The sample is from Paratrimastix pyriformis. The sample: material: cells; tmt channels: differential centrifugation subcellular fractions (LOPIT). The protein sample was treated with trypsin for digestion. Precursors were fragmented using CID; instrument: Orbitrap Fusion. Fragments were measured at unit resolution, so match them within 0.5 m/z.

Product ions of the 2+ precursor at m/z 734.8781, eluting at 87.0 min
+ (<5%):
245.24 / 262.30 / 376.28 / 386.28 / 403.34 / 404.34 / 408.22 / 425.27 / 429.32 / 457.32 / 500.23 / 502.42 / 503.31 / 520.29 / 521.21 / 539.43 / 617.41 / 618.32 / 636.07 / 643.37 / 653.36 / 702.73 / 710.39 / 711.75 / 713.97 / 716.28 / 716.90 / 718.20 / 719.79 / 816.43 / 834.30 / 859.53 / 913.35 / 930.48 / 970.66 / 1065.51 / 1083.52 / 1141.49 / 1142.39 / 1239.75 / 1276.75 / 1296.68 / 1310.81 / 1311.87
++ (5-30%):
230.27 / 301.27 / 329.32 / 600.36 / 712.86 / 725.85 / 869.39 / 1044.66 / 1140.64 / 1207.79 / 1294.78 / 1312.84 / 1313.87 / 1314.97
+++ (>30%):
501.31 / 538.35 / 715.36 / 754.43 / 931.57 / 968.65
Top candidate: [+229.1629]-VGDVDTDLYSR
Posterior probability: 99%
Mods: a TMT 6/10/11-plex tag on the N-terminus | Elemental formula: C60[13C]4H102N15[15N]O23 | Theoretical neutral mass: 1467.7408 Da | Error: +0.6 ppm | Bond coverage: 10 of 10 | Protein: Ubiquitin-activating enzyme E1 1 (PAPYR_214, A0ABQ8UWM5) | Species: Paratrimastix pyriformis | Observed mass: 1467.742 Da | Residues the ladder does not order: none
Assignments: y3 425.27; y4 538.35; y5 653.36; y6 754.43; y7 869.39; y8 968.65; y9 1083.52; y10 1140.64; b1 329.32; b2 386.28; b3 501.31; b4 600.36; b5 715.36; b6 816.43; b7 931.57; b8 1044.66; b9 1207.79; b10 1294.78; y3-NH3 408.22; y4-H2O 520.29; b10-H2O 1276.75; a1 301.27; prec-H2O++ 725.85; b3 isotope 502.42; y4 isotope 539.43; b5 isotope 716.28; y10 isotope 1141.49